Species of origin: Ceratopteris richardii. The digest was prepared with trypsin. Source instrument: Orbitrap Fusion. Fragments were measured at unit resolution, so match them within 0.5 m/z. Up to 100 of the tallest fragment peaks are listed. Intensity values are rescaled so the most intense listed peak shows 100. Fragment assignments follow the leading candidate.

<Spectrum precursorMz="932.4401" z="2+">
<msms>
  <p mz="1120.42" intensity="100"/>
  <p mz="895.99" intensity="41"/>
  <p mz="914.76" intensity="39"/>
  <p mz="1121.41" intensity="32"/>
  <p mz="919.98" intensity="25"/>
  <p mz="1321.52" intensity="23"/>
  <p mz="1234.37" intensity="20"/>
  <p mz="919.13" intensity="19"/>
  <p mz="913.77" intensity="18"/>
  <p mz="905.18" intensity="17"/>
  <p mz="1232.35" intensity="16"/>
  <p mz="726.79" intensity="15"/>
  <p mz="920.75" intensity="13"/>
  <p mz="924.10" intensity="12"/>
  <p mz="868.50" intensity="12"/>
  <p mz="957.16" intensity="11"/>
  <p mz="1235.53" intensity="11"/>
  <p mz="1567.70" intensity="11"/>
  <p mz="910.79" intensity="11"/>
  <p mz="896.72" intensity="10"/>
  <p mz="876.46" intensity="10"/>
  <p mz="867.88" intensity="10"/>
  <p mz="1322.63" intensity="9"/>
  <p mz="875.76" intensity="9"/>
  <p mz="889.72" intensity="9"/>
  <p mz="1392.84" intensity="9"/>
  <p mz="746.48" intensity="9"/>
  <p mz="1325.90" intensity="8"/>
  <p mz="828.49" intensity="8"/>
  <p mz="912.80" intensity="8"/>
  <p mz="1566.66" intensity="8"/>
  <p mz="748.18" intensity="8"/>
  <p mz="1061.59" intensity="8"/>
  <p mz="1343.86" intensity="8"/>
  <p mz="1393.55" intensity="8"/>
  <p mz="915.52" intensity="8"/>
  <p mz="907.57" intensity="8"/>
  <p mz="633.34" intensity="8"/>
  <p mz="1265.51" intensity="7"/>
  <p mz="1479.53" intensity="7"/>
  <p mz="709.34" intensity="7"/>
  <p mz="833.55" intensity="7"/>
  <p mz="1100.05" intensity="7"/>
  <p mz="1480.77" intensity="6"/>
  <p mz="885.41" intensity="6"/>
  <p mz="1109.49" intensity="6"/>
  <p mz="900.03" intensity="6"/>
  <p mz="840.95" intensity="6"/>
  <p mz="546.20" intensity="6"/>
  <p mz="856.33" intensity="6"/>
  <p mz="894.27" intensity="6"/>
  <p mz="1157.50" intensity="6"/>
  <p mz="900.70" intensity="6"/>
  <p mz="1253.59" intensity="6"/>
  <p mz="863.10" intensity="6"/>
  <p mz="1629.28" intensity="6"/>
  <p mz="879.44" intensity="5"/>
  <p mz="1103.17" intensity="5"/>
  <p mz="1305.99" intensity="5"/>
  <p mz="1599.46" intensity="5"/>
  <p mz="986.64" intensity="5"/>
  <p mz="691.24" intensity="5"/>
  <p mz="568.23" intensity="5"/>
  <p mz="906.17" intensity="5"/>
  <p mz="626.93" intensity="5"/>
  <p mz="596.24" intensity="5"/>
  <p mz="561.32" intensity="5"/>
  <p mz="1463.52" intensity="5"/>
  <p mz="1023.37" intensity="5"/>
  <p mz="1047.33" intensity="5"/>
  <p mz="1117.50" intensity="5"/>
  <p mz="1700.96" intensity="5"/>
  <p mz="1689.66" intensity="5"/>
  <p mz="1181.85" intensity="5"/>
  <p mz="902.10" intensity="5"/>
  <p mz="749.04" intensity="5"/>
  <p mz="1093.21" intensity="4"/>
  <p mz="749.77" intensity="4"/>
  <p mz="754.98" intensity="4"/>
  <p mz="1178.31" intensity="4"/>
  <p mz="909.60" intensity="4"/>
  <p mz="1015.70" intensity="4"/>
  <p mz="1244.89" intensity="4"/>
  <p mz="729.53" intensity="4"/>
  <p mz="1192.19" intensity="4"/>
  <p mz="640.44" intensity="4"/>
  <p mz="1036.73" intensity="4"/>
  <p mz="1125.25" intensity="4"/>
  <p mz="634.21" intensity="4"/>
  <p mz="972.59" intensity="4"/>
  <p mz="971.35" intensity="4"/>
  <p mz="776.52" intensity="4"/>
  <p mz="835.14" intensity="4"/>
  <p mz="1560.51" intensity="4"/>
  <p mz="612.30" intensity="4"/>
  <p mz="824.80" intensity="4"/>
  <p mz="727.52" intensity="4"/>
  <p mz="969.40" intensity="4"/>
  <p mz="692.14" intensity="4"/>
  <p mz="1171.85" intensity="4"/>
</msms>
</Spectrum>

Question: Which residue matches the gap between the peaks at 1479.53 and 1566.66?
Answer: The two peaks differ by 87.13; this matches serine (S), residue mass 87.03.

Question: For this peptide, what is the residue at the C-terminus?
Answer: That is arginine (R).

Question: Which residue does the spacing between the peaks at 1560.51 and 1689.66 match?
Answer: It works out to 129.15, which fits glutamate (E) (residue mass 129.04).

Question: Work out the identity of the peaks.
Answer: y4 at 546.20, y5 at 633.34, y6 at 748.18, y7 at 876.46, y8 at 1023.37, y9 at 1120.42, y10 at 1234.37, y11 at 1321.52, y13 at 1479.53, y14 at 1566.66, b15 at 1560.51, b16 at 1689.66, b7-H2O at 612.30, b10-NH3 at 971.35, y5 13C at 634.21, y6 13C at 749.04, y9 13C at 1121.41, y10 13C at 1235.53, y11 13C at 1322.63

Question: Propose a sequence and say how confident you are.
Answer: TPVSSASNPFQDSEIER
Posterior probability: 0.99
Close rivals: none

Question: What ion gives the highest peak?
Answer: You are looking at y9 at m/z 1120.42, which corresponds to the last 9 residues (PFQDSEIER), charge 1+.

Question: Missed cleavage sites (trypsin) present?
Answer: None were missed.

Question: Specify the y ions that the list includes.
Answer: y4, y5, y6, y7, y8, y9, y10, y11, y13 and y14.